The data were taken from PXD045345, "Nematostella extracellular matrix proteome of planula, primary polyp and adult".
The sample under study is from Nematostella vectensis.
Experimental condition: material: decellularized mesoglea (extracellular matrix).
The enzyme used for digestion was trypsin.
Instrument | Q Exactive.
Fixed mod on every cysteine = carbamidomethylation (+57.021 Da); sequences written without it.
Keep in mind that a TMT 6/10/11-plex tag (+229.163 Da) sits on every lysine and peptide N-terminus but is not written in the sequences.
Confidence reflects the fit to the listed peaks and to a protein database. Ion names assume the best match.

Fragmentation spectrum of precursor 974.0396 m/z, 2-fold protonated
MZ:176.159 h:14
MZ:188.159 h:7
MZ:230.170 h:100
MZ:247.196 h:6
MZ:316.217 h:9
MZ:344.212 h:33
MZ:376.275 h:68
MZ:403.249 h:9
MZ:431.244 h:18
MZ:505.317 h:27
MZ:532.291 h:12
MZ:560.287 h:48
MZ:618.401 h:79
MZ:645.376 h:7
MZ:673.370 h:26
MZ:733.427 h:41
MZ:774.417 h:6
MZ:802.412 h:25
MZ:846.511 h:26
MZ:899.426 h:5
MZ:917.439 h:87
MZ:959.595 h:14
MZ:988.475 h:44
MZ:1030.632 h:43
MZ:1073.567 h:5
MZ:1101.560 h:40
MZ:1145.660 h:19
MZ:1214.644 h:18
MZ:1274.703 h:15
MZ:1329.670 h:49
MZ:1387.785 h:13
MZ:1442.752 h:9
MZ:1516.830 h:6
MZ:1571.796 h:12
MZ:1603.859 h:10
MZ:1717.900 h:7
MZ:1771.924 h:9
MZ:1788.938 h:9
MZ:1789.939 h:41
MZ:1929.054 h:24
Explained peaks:
whole tag 230.170
a(1) 316.217
b(1) 344.212
y(1) 376.275
a(2) 403.249
b(2) 431.244
y(2) 505.317
b(3) 532.291
y(7) 1030.632
b(11) 1442.752
y(11) 1516.830
b(12) 1571.796
y(12) 1603.859
Putative peptide: NSTQQEIIQ(deam)AVEK (confidence 0.80); alternatively NSTQQEIIAQ(deam)VEK (confidence 0.05)
The order of two neighbouring residues is in doubt.